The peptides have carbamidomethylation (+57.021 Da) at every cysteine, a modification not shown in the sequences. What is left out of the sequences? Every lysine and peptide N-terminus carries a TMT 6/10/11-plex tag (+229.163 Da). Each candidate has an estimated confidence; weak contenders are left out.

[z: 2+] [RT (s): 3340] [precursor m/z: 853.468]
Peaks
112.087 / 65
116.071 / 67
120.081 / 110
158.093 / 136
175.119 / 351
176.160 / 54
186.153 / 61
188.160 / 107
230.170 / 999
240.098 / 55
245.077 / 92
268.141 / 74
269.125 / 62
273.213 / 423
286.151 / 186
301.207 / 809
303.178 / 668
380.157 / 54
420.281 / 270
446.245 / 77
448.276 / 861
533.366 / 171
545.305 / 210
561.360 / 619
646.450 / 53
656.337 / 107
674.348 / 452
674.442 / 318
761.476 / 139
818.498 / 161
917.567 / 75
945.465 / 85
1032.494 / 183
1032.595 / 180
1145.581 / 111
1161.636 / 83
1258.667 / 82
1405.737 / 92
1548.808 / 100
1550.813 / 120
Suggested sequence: AFLLSGVDELEQR
Probability correct: 0.99
Modified residues: only the fixed ones; Molecular formula: C73[13C]4H125N18[15N]O24; Monoisotopic mass: 1704.9249 Da; Intensity explained: 91%; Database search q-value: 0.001; Protein: von Willebrand factor (Vwf, Q8CIZ8); Taxon: Mus musculus; Precursor neutral mass: 1704.921 Da; Order not shown by the fragments: L10-E11
Fragment annotation:
mz,ion
230.17,tag ion
448.28,b2
301.21,b1
303.18,y2
561.36,b3
674.35,y5
273.21,a1
175.12,y1
674.44,b4
420.28,a2
545.31,y4
286.15,y2-NH3
1032.49,y9
1032.60,b8
533.37,a3
818.50,b6
761.48,b5
158.09,y1-NH3
1145.58,y10
120.08,imm F
656.34,y5-H2O
1405.74,y12
245.08,int DE
945.47,y8
1161.64,b9
1258.67,y11
917.57,b7
112.09,imm R-NH3
646.45,a4

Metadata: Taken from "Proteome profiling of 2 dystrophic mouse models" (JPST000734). Origin (species): Mus musculus. The sample: strain: C57BL/6 background; material: tibialis anterior muscle; health: mixed: healthy and Duchenne muscular dystrophy models; multiplexed genotypes: wild type, mdx, mdx52 (3 mice each); fraction: IEF fraction 26. For digestion, trypsin was used. The measurements used Q Exactive as the mass spectrometer and HCD for fragmentation.